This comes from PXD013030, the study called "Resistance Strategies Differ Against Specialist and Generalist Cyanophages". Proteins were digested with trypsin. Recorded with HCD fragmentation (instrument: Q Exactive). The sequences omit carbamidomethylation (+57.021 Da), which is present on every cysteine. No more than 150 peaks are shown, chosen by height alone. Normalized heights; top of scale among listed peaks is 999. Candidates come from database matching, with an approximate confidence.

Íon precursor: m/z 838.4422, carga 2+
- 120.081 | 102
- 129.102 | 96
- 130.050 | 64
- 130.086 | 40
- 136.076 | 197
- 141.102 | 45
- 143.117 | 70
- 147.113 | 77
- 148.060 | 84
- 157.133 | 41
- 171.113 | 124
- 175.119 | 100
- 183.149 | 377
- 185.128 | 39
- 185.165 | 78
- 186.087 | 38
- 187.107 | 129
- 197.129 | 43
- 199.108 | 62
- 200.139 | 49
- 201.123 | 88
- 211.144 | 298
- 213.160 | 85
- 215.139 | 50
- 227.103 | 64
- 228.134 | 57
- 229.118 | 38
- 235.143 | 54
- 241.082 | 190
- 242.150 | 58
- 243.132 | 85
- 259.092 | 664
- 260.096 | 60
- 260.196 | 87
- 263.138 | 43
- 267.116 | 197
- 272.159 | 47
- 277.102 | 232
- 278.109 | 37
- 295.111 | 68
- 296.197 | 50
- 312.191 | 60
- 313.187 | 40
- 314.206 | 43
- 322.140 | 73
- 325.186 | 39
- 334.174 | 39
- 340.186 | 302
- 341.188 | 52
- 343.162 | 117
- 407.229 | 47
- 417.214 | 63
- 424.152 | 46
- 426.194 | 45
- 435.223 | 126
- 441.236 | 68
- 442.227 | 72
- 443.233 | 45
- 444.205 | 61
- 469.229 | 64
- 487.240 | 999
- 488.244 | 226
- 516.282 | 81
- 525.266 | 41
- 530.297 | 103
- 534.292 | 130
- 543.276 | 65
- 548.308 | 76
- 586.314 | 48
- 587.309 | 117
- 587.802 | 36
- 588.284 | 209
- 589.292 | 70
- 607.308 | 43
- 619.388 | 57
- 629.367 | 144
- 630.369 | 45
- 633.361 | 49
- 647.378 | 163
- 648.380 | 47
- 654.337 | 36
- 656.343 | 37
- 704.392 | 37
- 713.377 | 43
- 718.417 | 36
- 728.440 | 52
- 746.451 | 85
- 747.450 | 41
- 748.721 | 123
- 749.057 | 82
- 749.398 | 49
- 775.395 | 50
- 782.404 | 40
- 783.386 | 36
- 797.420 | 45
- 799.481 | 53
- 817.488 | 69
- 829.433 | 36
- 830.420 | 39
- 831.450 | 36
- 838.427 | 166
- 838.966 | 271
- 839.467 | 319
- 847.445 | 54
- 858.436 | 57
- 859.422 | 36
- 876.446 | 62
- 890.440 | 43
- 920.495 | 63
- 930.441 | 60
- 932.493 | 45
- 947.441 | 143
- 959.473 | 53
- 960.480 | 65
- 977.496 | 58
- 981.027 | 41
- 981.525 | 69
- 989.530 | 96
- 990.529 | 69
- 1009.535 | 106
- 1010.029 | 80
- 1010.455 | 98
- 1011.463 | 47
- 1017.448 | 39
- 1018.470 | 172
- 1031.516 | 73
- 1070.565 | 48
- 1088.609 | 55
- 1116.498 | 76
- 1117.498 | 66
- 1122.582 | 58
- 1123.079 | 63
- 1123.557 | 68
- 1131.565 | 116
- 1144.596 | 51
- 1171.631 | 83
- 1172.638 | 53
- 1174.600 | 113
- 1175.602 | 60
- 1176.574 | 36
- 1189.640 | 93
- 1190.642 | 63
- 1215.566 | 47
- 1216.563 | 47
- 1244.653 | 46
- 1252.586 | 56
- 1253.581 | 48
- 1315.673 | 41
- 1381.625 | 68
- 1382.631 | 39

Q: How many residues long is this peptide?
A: A total of 16 residues.

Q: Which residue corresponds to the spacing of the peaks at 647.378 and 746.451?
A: Observed 99.073, residue mass 99.068, matched to valine (V).

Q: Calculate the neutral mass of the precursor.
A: 1674.870 Da, i.e. (m/z − 1.00728) × 2.

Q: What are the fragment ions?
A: 148.06 (y(1) +E), 277.10 (y(2) +E), 487.24 (y(4) +PI), 588.28 (y(5) +T), 930.44 (y(9)), 213.16 (b(2) +LV), 314.21 (b(3) +T), 534.29 (b(5) +YG), 647.38 (b(6) +I), 746.45 (b(7) +V), 817.49 (b(8) +A), 989.53 (b(10) +GD), 1088.61 (b(11) +V), 1189.64 (b(12) +T), 130.05 (y(1)-H2O), 259.09 (y(2)-H2O), 469.23 (y(4)-H2O), 296.20 (b(3)-H2O), 516.28 (b(5)-H2O), 629.37 (b(6)-H2O), 728.44 (b(7)-H2O), 799.48 (b(8)-H2O), 1171.63 (b(12)-H2O), 185.17 (a(2)), 829.43 (precursor-H2O++), 228.13 (internal VAG), 312.19 (internal TPI), 322.14 (internal TYG), 334.17 (internal YGI), 340.19 (internal PIE), 343.16 (internal VAGD), 435.22 (internal TYGI), 441.24 (internal TPIE), 136.08 (imm Y), 260.10 (y(2)-H2O 13C), 341.19 (internal PIE 13C), 488.24 (y(4) 13C), 589.29 (y(5) 13C), 630.37 (b(6)-H2O 13C), 648.38 (b(6) 13C), 747.45 (b(7) 13C), 990.53 (b(10) 13C), 1172.64 (b(12)-H2O 13C), 1190.64 (b(12) 13C)

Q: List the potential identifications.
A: {"LVTYGIVAGDVTPIEE": "99%"}

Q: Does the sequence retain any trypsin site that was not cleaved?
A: Missed sites: 0.

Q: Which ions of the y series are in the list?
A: y1, y2, y4, y5 and y9.

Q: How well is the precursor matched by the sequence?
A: The computed m/z is 838.4431; the error is therefore -1.1 ppm.